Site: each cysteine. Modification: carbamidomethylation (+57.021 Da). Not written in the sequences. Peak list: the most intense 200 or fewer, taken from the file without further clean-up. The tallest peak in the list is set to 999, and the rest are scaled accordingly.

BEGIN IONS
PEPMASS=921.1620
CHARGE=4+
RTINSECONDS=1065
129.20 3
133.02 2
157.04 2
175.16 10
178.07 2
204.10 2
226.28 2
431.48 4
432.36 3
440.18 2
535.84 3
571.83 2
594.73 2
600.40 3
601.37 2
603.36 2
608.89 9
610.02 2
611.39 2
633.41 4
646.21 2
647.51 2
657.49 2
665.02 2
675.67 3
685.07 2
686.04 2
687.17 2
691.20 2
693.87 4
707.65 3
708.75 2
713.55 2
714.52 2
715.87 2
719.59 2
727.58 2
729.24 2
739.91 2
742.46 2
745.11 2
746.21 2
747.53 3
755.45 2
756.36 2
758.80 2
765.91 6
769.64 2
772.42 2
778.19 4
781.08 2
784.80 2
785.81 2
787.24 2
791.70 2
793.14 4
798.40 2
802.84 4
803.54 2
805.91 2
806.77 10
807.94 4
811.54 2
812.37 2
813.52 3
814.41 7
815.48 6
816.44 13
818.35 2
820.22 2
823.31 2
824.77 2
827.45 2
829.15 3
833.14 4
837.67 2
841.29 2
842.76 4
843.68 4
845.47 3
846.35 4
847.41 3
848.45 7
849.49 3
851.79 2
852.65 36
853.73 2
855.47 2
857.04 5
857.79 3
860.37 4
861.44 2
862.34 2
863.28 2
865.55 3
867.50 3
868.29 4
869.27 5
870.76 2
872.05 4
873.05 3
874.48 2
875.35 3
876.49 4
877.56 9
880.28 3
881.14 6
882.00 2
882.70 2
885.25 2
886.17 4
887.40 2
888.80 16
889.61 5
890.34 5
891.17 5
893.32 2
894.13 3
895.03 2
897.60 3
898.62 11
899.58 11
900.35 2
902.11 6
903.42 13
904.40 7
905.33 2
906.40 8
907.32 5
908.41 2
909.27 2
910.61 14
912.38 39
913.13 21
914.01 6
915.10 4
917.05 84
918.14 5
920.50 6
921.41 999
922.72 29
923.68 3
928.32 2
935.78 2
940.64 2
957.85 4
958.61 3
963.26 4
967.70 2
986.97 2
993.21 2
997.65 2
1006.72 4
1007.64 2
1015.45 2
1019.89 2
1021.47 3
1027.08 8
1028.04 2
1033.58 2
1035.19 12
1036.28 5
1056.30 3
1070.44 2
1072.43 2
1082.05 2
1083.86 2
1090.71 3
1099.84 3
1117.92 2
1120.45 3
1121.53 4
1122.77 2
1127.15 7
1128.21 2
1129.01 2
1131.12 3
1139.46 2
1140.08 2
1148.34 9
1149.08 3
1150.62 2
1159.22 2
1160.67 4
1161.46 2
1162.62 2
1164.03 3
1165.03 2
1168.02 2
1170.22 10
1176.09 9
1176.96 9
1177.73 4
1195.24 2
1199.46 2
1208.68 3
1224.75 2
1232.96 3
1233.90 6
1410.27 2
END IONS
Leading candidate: CDNCRRPGAELGPEGSTGHSYNQYSQRYHQR selected as M+1 [long shot]; alternatively CDNCRRPGAELGPEGSTGHSYN(deam)QYSQRYHQR [long shot]; alternatively CDNCRRPGAELGPEGSTGHSYNQYSQRYHQ(deam)R [long shot]; alternatively CDNCRRPGAELGPEGSTGHSYNQYSQ(deam)RYHQR [long shot]
Measured neutral mass: 3680.619 Da (M+1 peak)
Peak identities under the best match:
| m/z | ion |
|---|---|
| 175.16 | y1 |
| 440.18 | y3 |
| 603.36 | y4 |
| 608.89 | b10++ |
| 806.77 | b14++ |
| 862.34 | b6 |
| 912.38 | y14++ |
| 1035.19 | y17++ |
| 1127.15 | b29+++ |
| 1148.34 | y19++ |

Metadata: organism=Sus scrofa domesticus. Experimental condition: strain: Duroc; material: seminal plasma extracellular vesicles; method: nano-LC C18, Orbitrap Fusion Lumos, positive mode, data-dependent acquisition. Digestion of the proteins employed trypsin. Fragmentation by HCD. Fragment tolerance: 0.5 m/z.